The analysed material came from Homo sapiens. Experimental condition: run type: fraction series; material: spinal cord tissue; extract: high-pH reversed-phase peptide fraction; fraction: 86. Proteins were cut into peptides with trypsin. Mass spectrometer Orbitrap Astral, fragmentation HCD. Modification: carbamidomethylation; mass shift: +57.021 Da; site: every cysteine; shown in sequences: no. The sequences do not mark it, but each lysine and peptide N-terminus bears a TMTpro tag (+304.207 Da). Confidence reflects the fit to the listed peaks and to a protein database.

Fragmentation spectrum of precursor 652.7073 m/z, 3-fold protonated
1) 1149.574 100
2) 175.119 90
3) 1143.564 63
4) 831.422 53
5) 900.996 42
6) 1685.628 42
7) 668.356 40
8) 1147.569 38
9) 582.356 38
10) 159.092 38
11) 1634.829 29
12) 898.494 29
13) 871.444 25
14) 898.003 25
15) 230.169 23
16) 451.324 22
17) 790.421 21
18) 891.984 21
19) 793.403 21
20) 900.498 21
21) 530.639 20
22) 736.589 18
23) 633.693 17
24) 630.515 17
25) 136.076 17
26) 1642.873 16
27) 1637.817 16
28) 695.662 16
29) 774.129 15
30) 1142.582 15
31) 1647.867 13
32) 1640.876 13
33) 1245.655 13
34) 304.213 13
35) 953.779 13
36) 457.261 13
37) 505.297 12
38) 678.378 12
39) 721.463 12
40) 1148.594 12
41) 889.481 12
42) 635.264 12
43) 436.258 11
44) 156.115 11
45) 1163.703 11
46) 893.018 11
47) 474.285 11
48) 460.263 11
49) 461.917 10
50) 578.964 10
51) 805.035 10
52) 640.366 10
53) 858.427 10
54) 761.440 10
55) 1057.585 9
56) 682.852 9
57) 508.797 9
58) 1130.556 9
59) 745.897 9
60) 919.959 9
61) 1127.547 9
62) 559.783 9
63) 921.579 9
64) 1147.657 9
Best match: MIEDLELSNKR (secure, 99%)
Modifications: only the fixed ones; Formula: C72[13C]14H148N18[15N]4O26S; Calculated mass: 1955.1007 Da; Precursor mass error: -0.3 ppm; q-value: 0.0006; Measured neutral mass: 1955.100 Da; Residues the ladder does not order: I2-E3, L5-E6, L7-S8
Fragment annotation: 175.119 y1; 582.356 y7++; 793.403 b4; 304.213 y2++; 678.378 b3; 721.463 y3; 436.258 b1; 1163.703 y7; 921.579 y5